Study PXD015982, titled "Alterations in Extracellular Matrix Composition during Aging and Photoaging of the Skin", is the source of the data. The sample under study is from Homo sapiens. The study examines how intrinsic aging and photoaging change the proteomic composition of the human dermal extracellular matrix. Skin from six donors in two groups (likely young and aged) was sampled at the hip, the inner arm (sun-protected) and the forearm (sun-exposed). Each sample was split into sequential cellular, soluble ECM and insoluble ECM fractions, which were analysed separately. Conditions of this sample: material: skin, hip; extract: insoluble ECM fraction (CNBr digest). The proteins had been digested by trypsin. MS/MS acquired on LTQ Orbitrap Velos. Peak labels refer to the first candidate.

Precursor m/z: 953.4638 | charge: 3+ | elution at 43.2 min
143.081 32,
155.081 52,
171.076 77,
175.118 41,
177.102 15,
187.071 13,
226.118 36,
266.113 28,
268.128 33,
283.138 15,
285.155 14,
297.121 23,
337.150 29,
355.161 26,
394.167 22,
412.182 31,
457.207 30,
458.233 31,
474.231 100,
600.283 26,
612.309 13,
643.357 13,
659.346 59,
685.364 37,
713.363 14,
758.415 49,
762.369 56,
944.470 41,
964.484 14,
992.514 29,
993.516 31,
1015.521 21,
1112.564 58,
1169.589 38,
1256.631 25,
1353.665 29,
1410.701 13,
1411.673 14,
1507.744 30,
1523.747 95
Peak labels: y1 +R (175.118), y4 +P(ox)GE (474.231), y6 +GK (659.346), y7 +V (758.415), y9 +GE (944.470), y10 +A (1015.521), y11 +P (1112.564), y12 +G (1169.589), y13 +S (1256.631), y14 +P (1353.665), y15 +G (1410.701), y16 +P(ox) (1523.747), y16 2+ (762.369), b2 +GE (187.071), y4-NH3 (457.207), b3-H2O (297.121), int(P(ox)G-CO) (143.081), int(GP) (155.081), int(P(ox)G) (171.076), int(GPA) (226.118), int(GPP(ox)) (268.128), int(QGP) (283.138), int(P(ox)GPS) (355.161), int(EQGP) (412.182)
Suggested sequence: GEQGPP(ox)GPPGFQGLP(ox)GPSGPAGEVGKP(ox)GER (less likely, 20%) or GEQGPPGPP(ox)GFQGLP(ox)GPSGPAGEVGKP(ox)GER (less likely, 20%) or anything else (about even, 60%)